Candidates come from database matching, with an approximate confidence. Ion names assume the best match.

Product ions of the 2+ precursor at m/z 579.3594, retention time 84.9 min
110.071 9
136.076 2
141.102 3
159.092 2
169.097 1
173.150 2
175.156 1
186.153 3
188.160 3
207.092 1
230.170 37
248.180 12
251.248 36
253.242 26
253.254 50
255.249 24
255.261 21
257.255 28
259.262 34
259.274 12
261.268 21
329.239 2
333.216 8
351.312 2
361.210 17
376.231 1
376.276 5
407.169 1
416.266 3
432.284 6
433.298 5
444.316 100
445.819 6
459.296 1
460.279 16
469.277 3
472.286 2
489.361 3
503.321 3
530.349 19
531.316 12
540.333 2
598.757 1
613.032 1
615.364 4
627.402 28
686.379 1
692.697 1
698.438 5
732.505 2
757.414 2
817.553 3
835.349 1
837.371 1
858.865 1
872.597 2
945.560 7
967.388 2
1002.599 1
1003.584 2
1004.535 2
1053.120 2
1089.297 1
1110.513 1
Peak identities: 376.276 -> y1 +K[TMT6plex], 433.298 -> y2 +G, 530.349 -> y3 +P, 627.402 -> y4 +P, 698.438 -> y5 +A, 361.210 -> b1 +[TMT6plex]-M, 460.279 -> b2 +V, 531.316 -> b3 +A, 416.266 -> y2-NH3, 333.216 -> a1, 432.284 -> a2, 503.321 -> a3, 230.170 -> tag ion
Best match: [TMT6plex]-MVAPPGK[TMT6plex] [99%]
Modifications: a TMT 6/10/11-plex tag on the N-terminus and a TMT 6/10/11-plex tag on K7; Matched intensity: 27%; Species: Mytilus galloprovincialis; Observed mass: 1156.704 Da; Residues whose order the peaks leave open: none

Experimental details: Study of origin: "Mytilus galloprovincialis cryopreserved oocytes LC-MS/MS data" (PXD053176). Species sampled: Mytilus galloprovincialis. The sample: material: oocytes; multiplexed conditions: seawater control, DMSO 1.5 M, ethylene glycol 1.5 M, each cryoprotectant with flash freezing or monitored slow freezing; fraction: 7. Protease for the digest: trypsin. Instrument for these spectra: LTQ Orbitrap Elite.